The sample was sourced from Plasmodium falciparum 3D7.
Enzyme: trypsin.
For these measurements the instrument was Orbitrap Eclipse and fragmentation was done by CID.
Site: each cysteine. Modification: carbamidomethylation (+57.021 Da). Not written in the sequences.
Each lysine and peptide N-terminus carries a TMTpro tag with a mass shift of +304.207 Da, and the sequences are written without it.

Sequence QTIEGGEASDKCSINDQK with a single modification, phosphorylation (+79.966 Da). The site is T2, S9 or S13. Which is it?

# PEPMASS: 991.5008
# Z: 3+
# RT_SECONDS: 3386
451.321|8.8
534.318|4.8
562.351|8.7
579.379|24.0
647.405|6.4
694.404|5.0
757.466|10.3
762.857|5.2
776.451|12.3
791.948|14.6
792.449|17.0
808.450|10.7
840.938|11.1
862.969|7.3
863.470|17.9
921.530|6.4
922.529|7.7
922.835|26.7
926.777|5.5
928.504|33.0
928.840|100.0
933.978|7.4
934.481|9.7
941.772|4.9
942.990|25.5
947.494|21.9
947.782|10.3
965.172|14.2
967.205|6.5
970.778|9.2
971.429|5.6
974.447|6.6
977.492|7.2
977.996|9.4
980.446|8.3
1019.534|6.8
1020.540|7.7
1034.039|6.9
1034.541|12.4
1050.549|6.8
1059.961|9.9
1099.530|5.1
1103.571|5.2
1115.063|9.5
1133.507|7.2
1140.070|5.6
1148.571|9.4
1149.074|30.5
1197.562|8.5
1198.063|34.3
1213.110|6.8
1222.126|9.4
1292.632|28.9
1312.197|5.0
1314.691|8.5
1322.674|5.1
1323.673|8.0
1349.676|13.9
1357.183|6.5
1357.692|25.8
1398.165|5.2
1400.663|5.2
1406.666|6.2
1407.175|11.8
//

The site is S13: QTIEGGEASDKCS(ph)INDQK. S13 fits y8²⁺ at 840.938, b12²⁺ at 942.990 and b10 at 1292.632; the alternative, S9, fails to. The assignment to S13 agrees with b4 at 776.451, b12²⁺ at 942.990 and b10 at 1292.632, while the assignment to T2 does not.

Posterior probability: 99%
Fragment annotation: 928.504: y11-H3PO4²⁺, 1292.632: b10, 942.990: b12²⁺, 579.379: y2, 792.449: y8-H3PO4²⁺ 13C, 791.948: y8-H3PO4²⁺, 1034.541: b14-H3PO4²⁺ 13C, 776.451: b4, 840.938: y8²⁺, 808.450: y4, 934.481: b12-NH3²⁺, 977.996: y11²⁺ 13C, 1148.571: b16-H3PO4²⁺, 451.321: y1, 562.351: y2-NH3, 1197.562: b16²⁺, 1020.540: b7 13C, 933.978: b12-H2O²⁺, 862.969: b11²⁺, 977.492: y11²⁺, 1034.039: b14-H3PO4²⁺, 1019.534: b7, 647.405: b3, 921.530: y5, 694.404: y3, 534.318: b2